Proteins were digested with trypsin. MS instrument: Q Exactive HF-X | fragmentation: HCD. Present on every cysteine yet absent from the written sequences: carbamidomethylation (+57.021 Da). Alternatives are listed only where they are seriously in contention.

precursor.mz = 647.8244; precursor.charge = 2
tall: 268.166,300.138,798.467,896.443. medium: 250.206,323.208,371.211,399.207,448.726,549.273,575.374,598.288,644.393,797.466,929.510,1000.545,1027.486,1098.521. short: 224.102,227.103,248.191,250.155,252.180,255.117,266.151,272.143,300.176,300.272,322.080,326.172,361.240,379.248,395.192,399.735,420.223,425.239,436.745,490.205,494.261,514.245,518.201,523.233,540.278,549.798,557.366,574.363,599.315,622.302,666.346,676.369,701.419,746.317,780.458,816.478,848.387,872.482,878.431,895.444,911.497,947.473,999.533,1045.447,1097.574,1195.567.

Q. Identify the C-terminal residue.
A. Lysine, written K.

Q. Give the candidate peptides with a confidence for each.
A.
#1 VPAMPGS[+79.9663]PVEVK[+4.0251] | 99%

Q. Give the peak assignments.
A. b3-H2O 250.155, y2 250.206, b3 268.166, int PAM 300.138, int PGS[+79.9663] 322.080, int PVE 326.172, y3-H2O 361.240, a4 371.211, y3 379.248, b4 399.207, y8-H3PO4²⁺ 399.735, int PVEV 425.239, y8²⁺ 448.726, y9²⁺ 514.245, int PGS[+79.9663]PV 518.201, y5 575.374, y11²⁺ 598.288, b7-H3PO4 622.302, y6-H3PO4 644.393, y7-H3PO4 701.419, y8-H3PO4 798.467, y8-H2O 878.431, y8 896.443, y9-H3PO4 929.510, b10-H3PO4 947.473, y10-H3PO4 1000.545, y9 1027.486, b10 1045.447, y10 1098.521, y11 1195.567